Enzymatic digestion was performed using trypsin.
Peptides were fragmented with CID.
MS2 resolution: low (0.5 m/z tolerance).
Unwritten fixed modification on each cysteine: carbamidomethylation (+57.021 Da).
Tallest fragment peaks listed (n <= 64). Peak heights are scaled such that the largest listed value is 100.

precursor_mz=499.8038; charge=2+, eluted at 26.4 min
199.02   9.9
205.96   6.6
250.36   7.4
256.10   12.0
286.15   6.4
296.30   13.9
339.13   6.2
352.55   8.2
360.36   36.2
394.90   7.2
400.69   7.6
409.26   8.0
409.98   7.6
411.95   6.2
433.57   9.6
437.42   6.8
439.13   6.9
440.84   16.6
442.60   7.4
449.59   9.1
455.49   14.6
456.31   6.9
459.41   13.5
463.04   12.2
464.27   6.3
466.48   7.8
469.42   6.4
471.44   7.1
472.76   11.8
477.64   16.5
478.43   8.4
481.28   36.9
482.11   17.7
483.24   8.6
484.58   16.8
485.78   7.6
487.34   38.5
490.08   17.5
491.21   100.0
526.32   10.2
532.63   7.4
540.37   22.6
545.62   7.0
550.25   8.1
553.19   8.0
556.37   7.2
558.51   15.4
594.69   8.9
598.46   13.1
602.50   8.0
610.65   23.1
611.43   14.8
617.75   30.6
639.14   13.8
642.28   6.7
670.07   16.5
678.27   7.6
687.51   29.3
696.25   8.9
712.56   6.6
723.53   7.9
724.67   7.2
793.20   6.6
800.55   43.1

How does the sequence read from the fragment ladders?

A neutral mass of 997.593 Da follows from the precursor at m/z 499.8038 with charge 2+.

y-ion ladder, read starting at the C-terminus, from H2O plus a proton (19.018):
y ion 360.36: +341.34 = an open gap
y ion 459.41: +99.05 = V
y ion 558.51: +99.10 = V
y ion 687.51: +129.00 = E
y ion 800.55: +113.04 = L/I
Last y -> MH+ (whole peptide): 198.05 = a gap that fits P + T, or V + V (order open)

These steps get as far as <gap 198.05>LEVV<gap 341.34>, leaving the gaps open. L = Leu or Ile.

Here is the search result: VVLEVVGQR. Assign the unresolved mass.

Gap 198.05 -> VV (198.137)
Gap 341.34 -> GQR (341.181)
The whole peptide comes to 997.592 Da, against 997.593 measured.

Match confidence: 99%
Identified fragments:
y_2-NH3	286.15
y_3	360.36
y_4	459.41
precursor-H2O^2	491.21
b_5	540.37
y_5	558.51
y_6	687.51
y_7	800.55